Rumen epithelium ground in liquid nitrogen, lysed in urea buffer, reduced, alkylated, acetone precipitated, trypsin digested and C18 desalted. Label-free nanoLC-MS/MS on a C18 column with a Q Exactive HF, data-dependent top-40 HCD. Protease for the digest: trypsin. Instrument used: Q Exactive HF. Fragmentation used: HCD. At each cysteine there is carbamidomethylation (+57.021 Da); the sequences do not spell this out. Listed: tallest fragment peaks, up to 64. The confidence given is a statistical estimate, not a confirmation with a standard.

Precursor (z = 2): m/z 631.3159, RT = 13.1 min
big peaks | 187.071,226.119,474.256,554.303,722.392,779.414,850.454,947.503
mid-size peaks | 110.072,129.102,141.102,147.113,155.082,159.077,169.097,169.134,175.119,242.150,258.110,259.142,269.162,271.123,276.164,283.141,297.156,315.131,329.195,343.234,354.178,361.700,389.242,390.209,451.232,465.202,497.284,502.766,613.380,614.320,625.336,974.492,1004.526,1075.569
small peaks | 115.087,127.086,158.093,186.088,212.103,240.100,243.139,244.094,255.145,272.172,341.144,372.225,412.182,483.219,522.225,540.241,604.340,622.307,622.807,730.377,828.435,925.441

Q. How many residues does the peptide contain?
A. A total of 15 residues.

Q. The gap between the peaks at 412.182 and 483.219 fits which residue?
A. Observed difference: 71.037. Matching residue: alanine (A). Residue mass: 71.037.

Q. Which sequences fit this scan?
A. GEAGPAGPAGPAGPR
Reliability: very strong

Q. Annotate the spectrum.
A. 127.086: int. GP-CO; 141.102: int. PA-CO; 155.082: int. GP; 158.093: y1-NH3+; 159.077: a2+; 169.097: int. PA; 175.119: y1+; 187.071: b2+; 226.119: int. AGP; 240.100: b3-H2O+; 255.145: y2-NH3+; 258.110: b3+; 272.172: y2+; 283.141: int. GPAG; 297.156: int. AGPA; 315.131: b4+; 329.195: y3+; 361.700: y8++; 390.209: y9++; 412.182: b5+; 451.232: int. PAGPAG; 474.256: y11++; 483.219: b6+; 497.284: y5+; 502.766: y12++; 522.225: b7-H2O+; 540.241: b7+; 554.303: y6+; 622.307: precursor-H2O++; 622.807: precursor-NH3++; 625.336: y7+; 722.392: y8+; 779.414: y9+; 850.454: y10+; 947.503: y11+; 1004.526: y12+; 1075.569: y13+